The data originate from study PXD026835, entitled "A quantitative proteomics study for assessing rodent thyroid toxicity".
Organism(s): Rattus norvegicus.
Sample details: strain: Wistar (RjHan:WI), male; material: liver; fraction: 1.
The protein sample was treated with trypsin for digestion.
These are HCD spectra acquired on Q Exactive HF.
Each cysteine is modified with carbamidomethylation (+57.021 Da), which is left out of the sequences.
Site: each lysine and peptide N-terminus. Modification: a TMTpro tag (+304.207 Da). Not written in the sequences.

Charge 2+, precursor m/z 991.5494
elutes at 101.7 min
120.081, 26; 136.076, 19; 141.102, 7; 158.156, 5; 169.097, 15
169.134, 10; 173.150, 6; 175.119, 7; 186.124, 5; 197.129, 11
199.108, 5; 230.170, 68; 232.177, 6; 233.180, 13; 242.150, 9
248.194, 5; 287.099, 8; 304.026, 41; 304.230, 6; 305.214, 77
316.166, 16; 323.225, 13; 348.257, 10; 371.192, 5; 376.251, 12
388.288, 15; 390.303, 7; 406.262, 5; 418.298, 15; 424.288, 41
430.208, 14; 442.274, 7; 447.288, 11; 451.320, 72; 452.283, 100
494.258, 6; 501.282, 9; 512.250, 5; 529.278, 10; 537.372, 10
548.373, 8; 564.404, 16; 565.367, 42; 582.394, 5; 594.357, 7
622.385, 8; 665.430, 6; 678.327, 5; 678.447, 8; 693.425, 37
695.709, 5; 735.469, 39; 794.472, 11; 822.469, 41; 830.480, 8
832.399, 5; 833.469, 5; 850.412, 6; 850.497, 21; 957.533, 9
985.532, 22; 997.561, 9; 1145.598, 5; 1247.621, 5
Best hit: FLQEYFDGNLK (confident)
Calculated monoisotopic mass: 1981.0806 Da | Mass error: +1.8 ppm | Share of listed intensity explained: 60% | Cleavages seen: 10 of 10 | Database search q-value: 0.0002 | Protein: Protein disulfide-isomerase A3 (Pdia3, P11598) | Position in protein: 352-362 | Organism: Rattus norvegicus | Neutral mass: 1981.084 Da | Order not shown by the fragments: none
Annotated peaks: 452.283 [b1]; 305.214 [whole tag]; 451.320 [y1]; 565.367 [b2]; 424.288 [a1]; 822.469 [b4]; 735.469 [y4]; 693.425 [b3]; 120.081 [imm(F)]; 985.532 [b5]; 850.497 [y5]; 136.076 [imm(Y)]; 564.404 [y2]; 794.472 [a4]; 537.372 [a2]; 957.533 [a5]; 242.150 [internal LQ]; 997.561 [y6]; 678.447 [y3]; 287.099 [internal DGN]; 665.430 [a3]; 833.469 [y5-NH3]; 1247.621 [b7]; 371.192 [internal LQE]